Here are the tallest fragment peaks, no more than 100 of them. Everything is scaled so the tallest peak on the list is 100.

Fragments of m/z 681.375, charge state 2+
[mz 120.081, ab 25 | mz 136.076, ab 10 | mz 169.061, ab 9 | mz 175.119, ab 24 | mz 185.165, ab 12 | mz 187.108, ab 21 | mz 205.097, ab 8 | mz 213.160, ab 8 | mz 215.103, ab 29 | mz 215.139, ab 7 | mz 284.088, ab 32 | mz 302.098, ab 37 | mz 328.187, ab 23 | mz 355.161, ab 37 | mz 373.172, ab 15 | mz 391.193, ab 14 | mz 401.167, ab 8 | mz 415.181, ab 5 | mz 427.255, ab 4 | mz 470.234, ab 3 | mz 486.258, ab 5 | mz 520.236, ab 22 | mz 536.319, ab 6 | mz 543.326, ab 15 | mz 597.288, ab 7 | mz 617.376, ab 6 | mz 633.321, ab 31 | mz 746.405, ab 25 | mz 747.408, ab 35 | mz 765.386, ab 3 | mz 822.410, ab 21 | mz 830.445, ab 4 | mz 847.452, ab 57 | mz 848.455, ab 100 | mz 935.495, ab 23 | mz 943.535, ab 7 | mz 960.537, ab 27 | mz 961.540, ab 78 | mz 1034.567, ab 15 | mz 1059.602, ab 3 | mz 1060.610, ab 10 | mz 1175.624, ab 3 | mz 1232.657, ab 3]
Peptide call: DVIVIGNDITFR [very high]
Formula: C61H100N16O19
From protein: Acetyl-CoA carboxylase 2 (ACACB, O00763)
Protein positions: 1787-1798
Taxon: Homo sapiens
Order not fixed by the main ion series: D1-V2, N7-D8, I9-F11
Peaks accounted for: b_2 at 215.10 | imm. F at 120.08 | y_1 at 175.12 | y_8 at 935.50 | b_3 at 328.19 | y_7 at 822.41 | a_2 at 187.11 | y_9 at 1034.57 | y_4 at 536.32 | b_4 at 427.26 | y_6 at 765.39

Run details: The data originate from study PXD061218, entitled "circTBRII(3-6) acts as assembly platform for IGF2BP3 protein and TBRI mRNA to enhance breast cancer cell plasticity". The specimen is from Homo sapiens. Experimental condition: strain: MDA-MB-231; material: cell lysate; extract: RNA pull-down with biotinylated antisense probe, on-bead tryptic digest. Proteins were digested with trypsin. The mass spectrometer used was Orbitrap Exploris 480, with HCD as the fragmentation method.